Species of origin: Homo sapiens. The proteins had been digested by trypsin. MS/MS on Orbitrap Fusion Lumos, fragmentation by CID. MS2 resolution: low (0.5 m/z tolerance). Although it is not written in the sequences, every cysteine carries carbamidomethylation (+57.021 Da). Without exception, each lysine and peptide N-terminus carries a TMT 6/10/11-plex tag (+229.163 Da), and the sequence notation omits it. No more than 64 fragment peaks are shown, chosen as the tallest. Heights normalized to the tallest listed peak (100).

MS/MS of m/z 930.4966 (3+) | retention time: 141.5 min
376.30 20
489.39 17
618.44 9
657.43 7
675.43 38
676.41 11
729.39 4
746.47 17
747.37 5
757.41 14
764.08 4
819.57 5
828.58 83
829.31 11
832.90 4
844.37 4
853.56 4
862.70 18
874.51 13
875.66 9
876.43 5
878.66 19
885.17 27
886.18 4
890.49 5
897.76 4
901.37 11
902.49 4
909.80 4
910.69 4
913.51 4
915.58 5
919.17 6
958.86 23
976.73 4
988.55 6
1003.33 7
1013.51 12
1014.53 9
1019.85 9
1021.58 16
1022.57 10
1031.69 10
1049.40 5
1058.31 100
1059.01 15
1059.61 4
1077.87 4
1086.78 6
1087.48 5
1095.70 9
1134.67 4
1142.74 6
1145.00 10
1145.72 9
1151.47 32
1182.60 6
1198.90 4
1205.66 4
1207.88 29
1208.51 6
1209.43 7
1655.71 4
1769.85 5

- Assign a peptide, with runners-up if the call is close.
  AGIDEAQVEQDAQALFQAGELK
Match probability: 99%
Other contenders: none close

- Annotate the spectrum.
  1058.31: b18++, 828.58: b14++, 675.43: y4, 1151.47: b20++, 1207.88: b21++ or y20-H2O++, 885.17: b15++, 958.86: b16++, 376.30: y1, 489.39: y2, 746.47: y5, 1021.58: y7, 874.51: y6, 1013.51: b8, 676.41: y4 M+1, 618.44: y3, 1014.53: b8 M+1, 875.66: y6 M+1, 657.43: y4-H2O, 1086.78: b19++, 819.57: b14-H2O++, 747.37: y5 M+1, 1205.66: y9, 1655.71: b14, 1134.67: y8

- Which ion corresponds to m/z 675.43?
  m/z 675.43 is assigned as y4, that is, the last 4 residues (GELK), charge 1+.

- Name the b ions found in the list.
  b8, b14, b15, b16, b18, b19 and b20.